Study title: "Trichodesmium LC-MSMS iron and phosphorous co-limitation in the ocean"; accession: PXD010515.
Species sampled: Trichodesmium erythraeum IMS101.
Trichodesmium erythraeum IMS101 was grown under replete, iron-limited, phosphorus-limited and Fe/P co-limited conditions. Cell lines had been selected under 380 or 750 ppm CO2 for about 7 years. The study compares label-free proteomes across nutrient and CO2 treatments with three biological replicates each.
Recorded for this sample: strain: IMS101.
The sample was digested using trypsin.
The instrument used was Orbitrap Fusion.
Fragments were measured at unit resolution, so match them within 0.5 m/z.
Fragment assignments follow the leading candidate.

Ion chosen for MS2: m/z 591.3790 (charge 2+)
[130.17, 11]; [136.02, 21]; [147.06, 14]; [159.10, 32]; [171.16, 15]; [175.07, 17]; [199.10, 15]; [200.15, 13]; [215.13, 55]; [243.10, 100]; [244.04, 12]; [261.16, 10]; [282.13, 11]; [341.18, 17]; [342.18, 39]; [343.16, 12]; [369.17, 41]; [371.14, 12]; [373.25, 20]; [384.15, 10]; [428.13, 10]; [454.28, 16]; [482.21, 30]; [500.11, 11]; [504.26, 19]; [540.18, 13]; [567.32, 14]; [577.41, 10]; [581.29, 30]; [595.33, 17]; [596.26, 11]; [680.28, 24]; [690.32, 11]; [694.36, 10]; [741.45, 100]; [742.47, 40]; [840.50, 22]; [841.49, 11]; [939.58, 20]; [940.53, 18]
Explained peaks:
- 147.06: y1
- 373.25: y3
- 741.45: y7
- 371.14: y7(2+)
- 840.50: y8
- 939.58: y9
- 243.10: b2
- 342.18: b3
- 454.28: y4-H2O
- 215.13: a2
- 742.47: y7 iso1
- 841.49: y8 iso1
Ranked matches: {"IEVVPTAVLLK": "high"}
Theoretical neutral mass: 1180.7431 Da | Matched intensity: 49% | Bonds covered: 5 of 10 | From protein: Methylamine utilisation protein MauE domain-containing protein (Tery_4386, Q10WJ9) | Protein positions: 268-278 | Protein's organism: Trichodesmium erythraeum | Observed mass: 1180.743 Da